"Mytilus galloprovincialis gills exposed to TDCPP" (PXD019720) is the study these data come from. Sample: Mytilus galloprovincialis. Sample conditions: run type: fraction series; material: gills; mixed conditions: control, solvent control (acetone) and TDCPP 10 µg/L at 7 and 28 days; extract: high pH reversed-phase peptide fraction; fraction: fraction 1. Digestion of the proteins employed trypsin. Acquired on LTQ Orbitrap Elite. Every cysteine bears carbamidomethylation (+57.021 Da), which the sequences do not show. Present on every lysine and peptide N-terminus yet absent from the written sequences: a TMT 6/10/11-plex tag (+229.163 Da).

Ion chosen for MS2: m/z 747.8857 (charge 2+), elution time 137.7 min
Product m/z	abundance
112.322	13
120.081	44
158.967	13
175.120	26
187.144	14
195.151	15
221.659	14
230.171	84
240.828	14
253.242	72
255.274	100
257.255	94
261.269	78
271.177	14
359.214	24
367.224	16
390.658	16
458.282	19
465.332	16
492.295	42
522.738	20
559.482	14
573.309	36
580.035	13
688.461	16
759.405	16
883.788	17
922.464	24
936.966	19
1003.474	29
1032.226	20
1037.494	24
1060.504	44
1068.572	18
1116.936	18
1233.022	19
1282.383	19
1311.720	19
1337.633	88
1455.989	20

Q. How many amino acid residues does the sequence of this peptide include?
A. Residues: 11.

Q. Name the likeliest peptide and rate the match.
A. LN[Deamidated]DVSEDGFIR [near certain]

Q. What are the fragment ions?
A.
immonium F	120.081
y1	175.120
intact tag	230.171
y2-NH3	271.177
b2	458.282
y4	492.295
b3	573.309
b5	759.405
y8	922.464
b7	1003.474
y9	1037.494
b8	1060.504

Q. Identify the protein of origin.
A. Calmodulin (MGAL_10B047774, A0A8B6HRY0), residues 10 to 20.

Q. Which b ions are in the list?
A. b2, b3, b5, b7 and b8.

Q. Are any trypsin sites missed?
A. None were missed.

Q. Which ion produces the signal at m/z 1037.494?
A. Assignment for m/z 1037.494: y9, i.e. the last 9 residues (DVSEDGFIR), charge 1+.